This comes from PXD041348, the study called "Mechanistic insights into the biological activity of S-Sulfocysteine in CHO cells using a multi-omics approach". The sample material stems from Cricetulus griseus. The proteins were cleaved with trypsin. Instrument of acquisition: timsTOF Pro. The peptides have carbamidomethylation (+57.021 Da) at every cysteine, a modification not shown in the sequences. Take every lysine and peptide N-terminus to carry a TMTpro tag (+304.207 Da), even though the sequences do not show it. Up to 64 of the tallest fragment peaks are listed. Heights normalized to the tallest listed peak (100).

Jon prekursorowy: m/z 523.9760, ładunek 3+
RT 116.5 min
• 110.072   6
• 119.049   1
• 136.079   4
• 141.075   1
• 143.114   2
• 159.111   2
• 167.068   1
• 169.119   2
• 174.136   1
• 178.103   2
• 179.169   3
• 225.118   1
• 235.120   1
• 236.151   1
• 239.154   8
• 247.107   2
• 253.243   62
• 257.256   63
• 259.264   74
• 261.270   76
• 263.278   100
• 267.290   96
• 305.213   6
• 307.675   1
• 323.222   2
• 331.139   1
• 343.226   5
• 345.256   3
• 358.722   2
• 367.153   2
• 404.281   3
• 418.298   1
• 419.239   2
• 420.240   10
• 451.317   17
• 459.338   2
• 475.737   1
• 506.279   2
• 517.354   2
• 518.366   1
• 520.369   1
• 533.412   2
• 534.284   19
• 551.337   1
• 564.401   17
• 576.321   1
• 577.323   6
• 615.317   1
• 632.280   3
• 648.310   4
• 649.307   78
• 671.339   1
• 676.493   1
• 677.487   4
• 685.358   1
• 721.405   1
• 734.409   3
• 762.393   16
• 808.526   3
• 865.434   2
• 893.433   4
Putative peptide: DNDIMLIK [99%]
Elemental formula: C57[13C]14H122N12[15N]4O20S | Monoisotopic mass: 1568.9093 Da | Precursor error: -2.0 ppm | Share of listed intensity explained: 24% | Peptide ends: one end was not made by the enzyme | Residues whose order the peaks leave open: none
Matched peaks:
• 110.072   6 <?>
• 119.049   1 <?>
• 136.079   4 <?>
• 141.075   1 <?>
• 143.114   2 <?>
• 159.111   2 <?>
• 167.068   1 <?>
• 169.119   2 <?>
• 174.136   1 <?>
• 178.103   2 <?>
• 179.169   3 <?>
• 225.118   1 <?>
• 235.120   1 <?>
• 236.151   1 <?>
• 239.154   8 <?>
• 247.107   2 <?>
• 253.243   62 <?>
• 257.256   63 <?>
• 259.264   74 <?>
• 261.270   76 <?>
• 263.278   100 <?>
• 267.290   96 <?>
• 305.213   6 <cleaved tag>
• 307.675   1 <?>
• 323.222   2 <?>
• 331.139   1 <?>
• 343.226   5 <?>
• 345.256   3 <?>
• 358.722   2 <?>
• 367.153   2 <?>
• 404.281   3 <?>
• 418.298   1 <?>
• 419.239   2 <?>
• 420.240   10 <b1>
• 451.317   17 <y1>
• 459.338   2 <?>
• 475.737   1 <?>
• 506.279   2 <?>
• 517.354   2 <?>
• 518.366   1 <?>
• 520.369   1 <?>
• 533.412   2 <?>
• 534.284   19 <b2>
• 551.337   1 <?>
• 564.401   17 <y2>
• 576.321   1 <?>
• 577.323   6 <?>
• 615.317   1 <?>
• 632.280   3 <b3-17>
• 648.310   4 <?>
• 649.307   78 <b3>
• 671.339   1 <?>
• 676.493   1 <?>
• 677.487   4 <y3>
• 685.358   1 <?>
• 721.405   1 <?>
• 734.409   3 <?>
• 762.393   16 <b4>
• 808.526   3 <y4>
• 865.434   2 <a5>
• 893.433   4 <b5>